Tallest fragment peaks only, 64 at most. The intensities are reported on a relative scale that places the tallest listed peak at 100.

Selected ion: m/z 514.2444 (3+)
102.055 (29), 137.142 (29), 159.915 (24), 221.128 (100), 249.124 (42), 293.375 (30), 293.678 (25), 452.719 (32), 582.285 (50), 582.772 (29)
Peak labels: 582.285 is y10++, 249.124 is b2, 221.128 is a2, 102.055 is Imm-E
Match: TFEPMMDSEVRAK
Estimated confidence: 0.60
Measured neutral mass: 1539.711 Da

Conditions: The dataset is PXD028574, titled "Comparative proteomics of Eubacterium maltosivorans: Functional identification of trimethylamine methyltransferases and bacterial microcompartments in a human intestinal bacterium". Sample source (organism): Eubacterium maltosivorans. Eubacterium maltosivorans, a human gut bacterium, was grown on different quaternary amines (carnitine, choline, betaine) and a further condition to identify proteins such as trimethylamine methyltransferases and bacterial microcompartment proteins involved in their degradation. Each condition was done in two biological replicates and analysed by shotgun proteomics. Conditions of this sample: material: cells; medium: basal medium with 2.5 g/L peptone and 2.5 g/L yeast extract; time: late exponential phase. Protease for the digest: trypsin. MS2 spectra: HCD, acquired on Orbitrap Exploris 480.